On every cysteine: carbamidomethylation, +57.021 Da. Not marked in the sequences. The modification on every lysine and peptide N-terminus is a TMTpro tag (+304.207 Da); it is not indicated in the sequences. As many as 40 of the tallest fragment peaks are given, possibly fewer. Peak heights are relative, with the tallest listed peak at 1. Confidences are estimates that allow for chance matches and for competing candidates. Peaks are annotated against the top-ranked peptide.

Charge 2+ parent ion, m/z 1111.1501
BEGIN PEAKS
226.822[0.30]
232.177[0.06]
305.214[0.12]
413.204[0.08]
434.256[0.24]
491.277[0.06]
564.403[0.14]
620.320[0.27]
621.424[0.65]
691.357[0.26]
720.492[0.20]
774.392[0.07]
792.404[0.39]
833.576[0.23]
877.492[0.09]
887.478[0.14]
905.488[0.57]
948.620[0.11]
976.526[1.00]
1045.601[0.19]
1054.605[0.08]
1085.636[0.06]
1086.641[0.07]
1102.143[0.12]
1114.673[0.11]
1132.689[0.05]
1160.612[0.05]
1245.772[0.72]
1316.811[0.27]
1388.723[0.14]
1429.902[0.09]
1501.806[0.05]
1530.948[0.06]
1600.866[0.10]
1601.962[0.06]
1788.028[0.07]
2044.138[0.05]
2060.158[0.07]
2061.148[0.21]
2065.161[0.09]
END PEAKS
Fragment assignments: 305.214 whole tag; 413.204 int(PSLD); 434.256 b1; 491.277 b2; 564.403 y2; 620.320 b3; 621.424 y3; 691.357 b4; 720.492 y4; 774.392 b5-H2O; 792.404 b5; 833.576 y5; 877.492 a6; 887.478 b6-H2O; 905.488 b6; 976.526 b7; 1045.601 b15^2; 1102.143 prec-H2O^2; 1160.612 b9; 1245.772 y9; 1316.811 y10; 1388.723 b11; 1429.902 y11; 1501.806 b12; 1530.948 y12; 1600.866 b13; 1788.028 y15
Leading candidate: EGEATLAPSLDLVGKI
Assignment confidence: near certain, 99%
Alternative assignments: none found
Chemical formula: C87[13C]14H171N19[15N]4O31 | Calculated mass: 2220.2862 Da | Matched intensity: 83% | Cleavages seen: 13 of 15 | Measured neutral mass: 2220.286 Da

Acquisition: Proteins were subjected to digestion with trypsin. Which instrument? Orbitrap Fusion Lumos.